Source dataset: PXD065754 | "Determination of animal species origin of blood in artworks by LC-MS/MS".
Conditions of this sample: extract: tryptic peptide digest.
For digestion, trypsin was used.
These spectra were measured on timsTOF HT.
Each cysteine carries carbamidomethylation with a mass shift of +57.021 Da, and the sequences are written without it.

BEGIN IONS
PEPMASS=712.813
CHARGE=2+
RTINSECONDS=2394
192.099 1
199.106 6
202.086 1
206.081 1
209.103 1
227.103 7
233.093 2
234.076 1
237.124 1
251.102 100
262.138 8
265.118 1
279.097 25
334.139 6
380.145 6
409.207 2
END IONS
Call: DYTPEMHAAFDK
Posterior probability: 0.90
Also possible: nothing close
Mods: none | Explained intensity: 96% | Backbone bonds with an ion: 4 of 11 | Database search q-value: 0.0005 | Observed mass: 1423.611 Da | Order not fixed by the main ion series: D1-Y2, P4-A9, D11-K12
Matched peaks:
199.106  internal-TP
209.103  internal-HA
227.103  internal-PE
237.124  internal-YT-CO
251.102  a2
262.138  y2
265.118  internal-YT
279.097  b2
334.139  internal-AFD
380.145  b3
409.207  y3